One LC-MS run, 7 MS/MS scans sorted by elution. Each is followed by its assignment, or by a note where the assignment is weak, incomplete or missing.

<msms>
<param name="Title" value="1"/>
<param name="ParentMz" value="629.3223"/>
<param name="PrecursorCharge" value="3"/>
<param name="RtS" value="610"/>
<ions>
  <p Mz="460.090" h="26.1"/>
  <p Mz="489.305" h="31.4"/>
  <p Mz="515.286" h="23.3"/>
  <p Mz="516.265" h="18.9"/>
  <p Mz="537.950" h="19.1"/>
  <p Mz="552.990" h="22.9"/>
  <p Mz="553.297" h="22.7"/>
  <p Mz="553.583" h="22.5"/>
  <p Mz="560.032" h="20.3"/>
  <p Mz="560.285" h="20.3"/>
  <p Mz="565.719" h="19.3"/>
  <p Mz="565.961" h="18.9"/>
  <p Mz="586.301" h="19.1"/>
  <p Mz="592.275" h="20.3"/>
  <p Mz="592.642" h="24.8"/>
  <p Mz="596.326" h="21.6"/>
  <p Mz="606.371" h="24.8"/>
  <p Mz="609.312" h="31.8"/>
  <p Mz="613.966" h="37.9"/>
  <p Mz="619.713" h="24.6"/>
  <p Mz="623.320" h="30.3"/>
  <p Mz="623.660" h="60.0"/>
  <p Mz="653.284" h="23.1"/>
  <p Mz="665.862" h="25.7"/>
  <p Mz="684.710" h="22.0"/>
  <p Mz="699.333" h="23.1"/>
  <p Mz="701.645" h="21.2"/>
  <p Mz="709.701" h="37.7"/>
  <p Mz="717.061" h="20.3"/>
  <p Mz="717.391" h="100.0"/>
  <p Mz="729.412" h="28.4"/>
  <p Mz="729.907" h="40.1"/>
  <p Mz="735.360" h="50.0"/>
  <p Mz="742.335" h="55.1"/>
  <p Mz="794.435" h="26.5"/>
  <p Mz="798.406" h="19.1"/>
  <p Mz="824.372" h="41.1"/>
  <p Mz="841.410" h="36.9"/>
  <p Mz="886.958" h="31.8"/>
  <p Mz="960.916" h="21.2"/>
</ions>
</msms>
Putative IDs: {"(+42.01)-ADAEKNAVAEKNNAVATK": "fairly high, 90%"}
Precursor error: -4.8 ppm
Protein: Outer kinetochore KNL1 complex subunit ZWINT (Zwint, Q9CQU5)
Neutral mass: 1884.945 Da
Residues whose order the peaks leave open: D2-E4, K5-A7, A9-K11, A14-K18
Peak annotations:
  489.305 y5
  623.320 p-H2O(3+)
  623.660 p-NH3(3+)
  653.284 b6-H2O
  699.333 b13(2+)
  717.391 y7
  729.412 y14(2+)
  729.907 y14(2+) isotope
  742.335 b7
  824.372 b8-NH3
  841.410 b8
  886.958 y17(2+)

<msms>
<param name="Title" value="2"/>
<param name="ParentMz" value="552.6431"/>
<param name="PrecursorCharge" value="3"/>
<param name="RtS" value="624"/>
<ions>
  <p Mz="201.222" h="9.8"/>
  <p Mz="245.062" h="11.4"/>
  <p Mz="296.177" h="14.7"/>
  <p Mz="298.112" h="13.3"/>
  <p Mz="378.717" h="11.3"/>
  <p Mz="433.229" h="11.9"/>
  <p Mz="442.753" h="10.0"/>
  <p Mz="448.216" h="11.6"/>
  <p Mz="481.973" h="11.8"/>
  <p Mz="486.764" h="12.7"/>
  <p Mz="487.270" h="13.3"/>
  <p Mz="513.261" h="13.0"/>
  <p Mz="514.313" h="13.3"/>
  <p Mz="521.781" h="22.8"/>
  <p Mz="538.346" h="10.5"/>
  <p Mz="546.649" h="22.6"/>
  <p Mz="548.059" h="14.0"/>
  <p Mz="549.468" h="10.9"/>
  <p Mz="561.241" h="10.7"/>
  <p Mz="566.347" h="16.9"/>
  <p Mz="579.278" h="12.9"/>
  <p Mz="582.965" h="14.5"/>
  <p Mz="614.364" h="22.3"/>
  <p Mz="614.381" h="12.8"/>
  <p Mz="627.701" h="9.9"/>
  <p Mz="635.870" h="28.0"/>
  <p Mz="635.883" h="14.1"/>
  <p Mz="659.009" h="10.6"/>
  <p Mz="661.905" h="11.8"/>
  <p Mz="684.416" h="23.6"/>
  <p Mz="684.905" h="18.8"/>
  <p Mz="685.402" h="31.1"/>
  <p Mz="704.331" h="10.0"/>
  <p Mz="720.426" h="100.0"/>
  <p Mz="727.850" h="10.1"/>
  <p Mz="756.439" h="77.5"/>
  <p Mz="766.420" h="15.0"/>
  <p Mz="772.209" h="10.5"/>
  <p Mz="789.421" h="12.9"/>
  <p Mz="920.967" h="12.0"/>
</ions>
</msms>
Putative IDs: {"SEAVSRAAKAAGARPLT": "fairly high, 90%"}
Precursor error: -2.4 ppm
Protein: Large proline-rich protein BAG6 (Bag6, Q9Z1R2)
Neutral mass: 1654.907 Da
Residues whose order the peaks leave open: S1-E2, V4-K9, G12-T17
Peak annotations:
  378.717 y8(2+)
  521.781 b11(2+)
  546.649 p-H2O(3+)
  614.364 y6
  684.905 y14(2+)
  685.402 y7
  720.426 y15(2+)
  756.439 y8

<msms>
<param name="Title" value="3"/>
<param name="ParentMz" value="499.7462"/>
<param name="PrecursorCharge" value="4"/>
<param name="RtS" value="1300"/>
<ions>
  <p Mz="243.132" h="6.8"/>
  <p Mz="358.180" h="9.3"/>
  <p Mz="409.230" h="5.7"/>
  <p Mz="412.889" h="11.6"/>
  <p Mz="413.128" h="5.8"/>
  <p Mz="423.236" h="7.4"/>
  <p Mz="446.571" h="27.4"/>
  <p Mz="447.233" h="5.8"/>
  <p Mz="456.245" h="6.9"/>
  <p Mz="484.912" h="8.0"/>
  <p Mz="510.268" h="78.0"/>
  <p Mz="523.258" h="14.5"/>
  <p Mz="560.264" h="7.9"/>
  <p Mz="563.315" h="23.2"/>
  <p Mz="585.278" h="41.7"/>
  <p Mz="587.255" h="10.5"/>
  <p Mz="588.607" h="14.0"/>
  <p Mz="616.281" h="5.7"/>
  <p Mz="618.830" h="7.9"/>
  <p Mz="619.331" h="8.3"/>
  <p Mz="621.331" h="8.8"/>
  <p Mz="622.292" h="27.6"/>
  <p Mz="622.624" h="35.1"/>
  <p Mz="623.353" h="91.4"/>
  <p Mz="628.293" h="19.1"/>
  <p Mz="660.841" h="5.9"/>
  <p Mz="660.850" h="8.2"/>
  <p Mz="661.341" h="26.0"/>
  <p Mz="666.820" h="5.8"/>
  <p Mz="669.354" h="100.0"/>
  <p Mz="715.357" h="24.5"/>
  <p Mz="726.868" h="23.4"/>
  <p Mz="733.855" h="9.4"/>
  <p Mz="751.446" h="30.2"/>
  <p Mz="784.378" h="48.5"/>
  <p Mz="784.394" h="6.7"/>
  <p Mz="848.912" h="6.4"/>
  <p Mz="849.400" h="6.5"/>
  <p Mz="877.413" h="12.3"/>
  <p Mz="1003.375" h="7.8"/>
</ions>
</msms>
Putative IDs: {"LEGEDDPDRSMKLSFRT": "fairly high, 90%"}
Precursor error: +9.5 ppm
Protein: Chromogranin-A (Chga, P26339)
Neutral mass: 1994.956 Da
Residues whose order the peaks leave open: P7-D8, R9-M11, F15-T17
Peak annotations:
  243.132 b2
  423.236 y3
  446.571 y11(3+)
  484.912 y12(3+)
  510.268 y4
  523.258 y13(3+)
  563.315 y9(2+)
  585.278 y15(3+)
  623.353 y5
  628.293 y16(3+)
  660.841 y11-NH3(2+)
  669.354 y11(2+)
  715.357 internal PDRSMK
  726.868 y12(2+)
  751.446 y6
  784.378 y13(2+)
  848.912 y14(2+)
  877.413 y15(2+)

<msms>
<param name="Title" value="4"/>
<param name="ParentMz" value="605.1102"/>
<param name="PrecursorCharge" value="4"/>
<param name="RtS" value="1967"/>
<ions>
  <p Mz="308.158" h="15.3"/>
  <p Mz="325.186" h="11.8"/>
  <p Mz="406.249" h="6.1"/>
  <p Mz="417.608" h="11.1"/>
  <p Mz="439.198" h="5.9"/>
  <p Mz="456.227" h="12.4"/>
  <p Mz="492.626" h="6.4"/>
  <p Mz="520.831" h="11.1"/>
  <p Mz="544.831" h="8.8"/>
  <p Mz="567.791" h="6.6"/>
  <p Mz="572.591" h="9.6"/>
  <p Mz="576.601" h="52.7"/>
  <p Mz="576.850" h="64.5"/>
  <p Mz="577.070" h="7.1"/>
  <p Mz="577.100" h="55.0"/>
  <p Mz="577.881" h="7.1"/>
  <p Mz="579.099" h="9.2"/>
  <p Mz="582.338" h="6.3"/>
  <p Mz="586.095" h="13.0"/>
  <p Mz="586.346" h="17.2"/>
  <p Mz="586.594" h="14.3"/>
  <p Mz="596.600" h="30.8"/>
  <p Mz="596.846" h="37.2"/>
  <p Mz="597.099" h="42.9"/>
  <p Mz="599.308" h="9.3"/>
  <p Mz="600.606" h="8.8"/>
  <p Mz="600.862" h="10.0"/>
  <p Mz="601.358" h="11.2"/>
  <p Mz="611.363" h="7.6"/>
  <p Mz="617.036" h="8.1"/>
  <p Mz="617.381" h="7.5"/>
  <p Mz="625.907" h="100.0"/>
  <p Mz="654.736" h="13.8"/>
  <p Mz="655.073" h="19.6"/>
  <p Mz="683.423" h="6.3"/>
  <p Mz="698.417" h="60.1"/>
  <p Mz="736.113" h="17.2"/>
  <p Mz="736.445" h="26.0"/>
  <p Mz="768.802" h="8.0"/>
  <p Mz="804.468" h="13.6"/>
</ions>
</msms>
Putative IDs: {"NPLMIKINQDPLGIQGRRILK": "fairly high, 90%"}
Precursor error: +0.7 ppm
Protein: Alpha-N-acetylgalactosaminidase (Naga, Q9QWR8)
Neutral mass: 2416.412 Da
Residues whose order the peaks leave open: K6-I7, N8-Q9, P11-L12, G13-K21
Peak annotations:
  308.158 b3-NH3
  325.186 b3
  417.608 y11(3+)
  439.198 b4-NH3
  456.227 b4
  520.831 y9(2+)
  576.601 y20(4+)
  576.850 y20(4+) isotope
  577.100 y20(4+) 2nd isotope
  600.606 p-H2O(4+)
  600.862 p-NH3(4+)
  617.036 y16(3+)
  625.907 y11(2+)
  654.736 y17(3+)
  655.073 y17(3+) isotope
  683.423 y12(2+)
  698.417 y18(3+)
  736.113 y19(3+)
  736.445 y19(3+) isotope
  804.468 y14(2+)

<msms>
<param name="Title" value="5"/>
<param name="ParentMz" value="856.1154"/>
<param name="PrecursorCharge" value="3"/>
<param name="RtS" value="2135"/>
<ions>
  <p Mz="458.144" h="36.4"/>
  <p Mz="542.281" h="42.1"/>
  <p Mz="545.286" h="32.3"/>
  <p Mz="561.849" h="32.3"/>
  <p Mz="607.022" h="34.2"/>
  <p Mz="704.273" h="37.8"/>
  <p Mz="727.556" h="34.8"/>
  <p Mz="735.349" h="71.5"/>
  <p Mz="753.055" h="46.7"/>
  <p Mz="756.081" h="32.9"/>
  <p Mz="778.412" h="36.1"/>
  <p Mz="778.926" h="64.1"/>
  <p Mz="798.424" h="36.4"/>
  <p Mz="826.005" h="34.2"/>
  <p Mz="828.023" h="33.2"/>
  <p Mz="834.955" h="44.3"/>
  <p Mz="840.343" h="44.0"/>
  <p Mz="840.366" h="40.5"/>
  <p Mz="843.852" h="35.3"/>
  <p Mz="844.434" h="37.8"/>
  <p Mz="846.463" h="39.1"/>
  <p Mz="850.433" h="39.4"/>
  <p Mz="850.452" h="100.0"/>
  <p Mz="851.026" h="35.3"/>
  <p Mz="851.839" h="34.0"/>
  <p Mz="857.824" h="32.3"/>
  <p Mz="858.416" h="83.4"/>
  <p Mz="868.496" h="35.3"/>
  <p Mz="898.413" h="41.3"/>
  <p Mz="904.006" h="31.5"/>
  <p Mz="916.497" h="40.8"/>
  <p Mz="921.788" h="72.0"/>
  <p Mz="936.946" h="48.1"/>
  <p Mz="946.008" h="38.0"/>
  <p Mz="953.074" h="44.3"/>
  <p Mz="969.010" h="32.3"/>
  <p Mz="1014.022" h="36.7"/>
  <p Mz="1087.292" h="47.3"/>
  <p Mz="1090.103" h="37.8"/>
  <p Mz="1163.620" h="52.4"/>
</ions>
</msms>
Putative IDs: {"DADSSVEKQVALLKALYGHGQISH": "low, 60%"}
Neutral mass: 2565.324 Da
Peak annotations:
  458.144 b5-H2O
  704.273 b7
  735.349 y7
  778.412 b15(2+)
  834.955 b16(2+)
  850.433 p-NH3(3+)
  898.413 y8
  916.497 b17(2+)

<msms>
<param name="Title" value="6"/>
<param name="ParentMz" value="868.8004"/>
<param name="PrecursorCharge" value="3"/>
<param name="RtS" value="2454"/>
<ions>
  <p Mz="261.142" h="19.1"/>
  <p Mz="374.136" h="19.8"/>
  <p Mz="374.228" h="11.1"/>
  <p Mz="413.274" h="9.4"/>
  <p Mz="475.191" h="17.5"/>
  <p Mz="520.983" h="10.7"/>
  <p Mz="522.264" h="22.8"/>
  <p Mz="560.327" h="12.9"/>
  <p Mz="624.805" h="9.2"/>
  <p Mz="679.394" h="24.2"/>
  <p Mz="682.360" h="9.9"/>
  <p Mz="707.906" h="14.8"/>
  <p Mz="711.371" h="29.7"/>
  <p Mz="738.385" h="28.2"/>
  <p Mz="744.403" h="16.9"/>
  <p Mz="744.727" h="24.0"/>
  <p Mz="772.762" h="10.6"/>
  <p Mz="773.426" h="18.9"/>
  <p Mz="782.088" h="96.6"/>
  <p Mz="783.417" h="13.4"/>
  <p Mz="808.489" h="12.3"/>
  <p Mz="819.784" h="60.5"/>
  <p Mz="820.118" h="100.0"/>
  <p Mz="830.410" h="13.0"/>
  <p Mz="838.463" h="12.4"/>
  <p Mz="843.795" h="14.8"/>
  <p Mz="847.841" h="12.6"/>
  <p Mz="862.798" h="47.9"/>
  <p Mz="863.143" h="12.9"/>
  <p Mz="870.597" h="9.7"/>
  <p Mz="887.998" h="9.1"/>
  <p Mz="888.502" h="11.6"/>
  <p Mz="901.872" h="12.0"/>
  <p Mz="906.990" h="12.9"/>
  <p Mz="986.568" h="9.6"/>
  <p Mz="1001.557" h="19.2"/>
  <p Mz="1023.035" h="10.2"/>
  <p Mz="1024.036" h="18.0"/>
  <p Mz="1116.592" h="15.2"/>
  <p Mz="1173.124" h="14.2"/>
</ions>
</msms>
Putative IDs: {"(+42.01)-MEATKQVVNFGPGPAKLPHSVLLE": "fairly high, 90%"}
Precursor error: +0.5 ppm
Protein: Phosphoserine aminotransferase (Psat1, Q99K85)
Neutral mass: 2603.379 Da
Residues whose order the peaks leave open: M1-A3, Q6-V7, P12-H19, S20-V21, L23-E24
Peak annotations:
  261.142 y2
  374.136 b3
  374.228 y3
  413.274 internal SVLL
  475.191 b4
  522.264 b9(2+)
  560.327 y5
  679.394 y13(2+)
  707.906 y14(2+)
  830.410 b7
  838.463 y16(2+)
  862.798 p-H2O(3+)
  887.998 y17(2+)
  888.502 y17(2+) isotope
  1001.557 y19(2+)
  1023.035 b19(2+)

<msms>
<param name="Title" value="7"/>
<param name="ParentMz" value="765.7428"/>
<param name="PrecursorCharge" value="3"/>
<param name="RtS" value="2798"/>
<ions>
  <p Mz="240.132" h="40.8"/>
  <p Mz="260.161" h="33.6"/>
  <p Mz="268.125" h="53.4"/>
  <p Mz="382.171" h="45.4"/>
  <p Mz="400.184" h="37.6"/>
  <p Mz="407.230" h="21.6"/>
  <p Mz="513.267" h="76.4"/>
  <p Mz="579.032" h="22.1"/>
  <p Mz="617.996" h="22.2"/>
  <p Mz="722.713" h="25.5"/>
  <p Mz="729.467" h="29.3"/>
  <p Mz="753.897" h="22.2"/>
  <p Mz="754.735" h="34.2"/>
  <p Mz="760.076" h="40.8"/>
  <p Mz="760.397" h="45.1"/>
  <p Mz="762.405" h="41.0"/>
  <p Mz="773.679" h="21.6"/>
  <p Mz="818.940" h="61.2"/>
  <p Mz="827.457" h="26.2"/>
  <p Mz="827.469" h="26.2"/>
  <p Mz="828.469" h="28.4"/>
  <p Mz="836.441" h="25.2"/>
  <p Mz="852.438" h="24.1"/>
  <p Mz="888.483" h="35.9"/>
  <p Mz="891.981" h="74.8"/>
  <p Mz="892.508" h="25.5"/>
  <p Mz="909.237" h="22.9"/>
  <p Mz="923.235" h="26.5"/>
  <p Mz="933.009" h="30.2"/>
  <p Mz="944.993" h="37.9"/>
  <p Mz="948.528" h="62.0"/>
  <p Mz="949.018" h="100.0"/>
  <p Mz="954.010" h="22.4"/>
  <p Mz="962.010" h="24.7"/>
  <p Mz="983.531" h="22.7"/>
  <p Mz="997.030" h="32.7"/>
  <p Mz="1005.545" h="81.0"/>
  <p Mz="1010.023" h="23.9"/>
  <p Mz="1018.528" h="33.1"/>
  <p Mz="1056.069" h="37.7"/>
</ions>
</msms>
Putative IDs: {"(+42.01)-AATNLENQLHSAQKNLLFLQ": "fairly high, 90%"}
Precursor error: +2.0 ppm
Protein: Coiled-coil domain-containing protein 92 (Ccdc92, Q8VDN4)
Neutral mass: 2294.207 Da
Residues whose order the peaks leave open: A1-A2, N7-L17, L19-Q20
Peak annotations:
  260.161 y2
  382.171 b4-H2O
  400.184 b4
  407.230 y3
  513.267 b5
  818.940 y14-NH3(2+)
  827.457 y14(2+)
  891.981 y15(2+)
  944.993 b17(2+)
  948.528 y16(2+)
  997.030 y17-NH3(2+)
  1005.545 y17(2+)
  1010.023 b18-NH3(2+)
  1018.528 b18(2+)
  1056.069 y18(2+)

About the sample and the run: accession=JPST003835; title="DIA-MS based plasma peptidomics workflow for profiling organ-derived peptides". The origin of the sample is Mus musculus. The study builds a DIA-MS peptidomics workflow for mouse plasma, using organ-derived peptides to make empirical spectral libraries. Peptide extracts from plasma and eleven organs were acquired by DDA and DIA, used to build libraries, and then applied to plasma DIA data. Experimental condition: material: cerebellum; extract: endogenous peptide extract. Take into account that no protease digestion was applied to these peptides. Acquisition was done on timsTOF HT.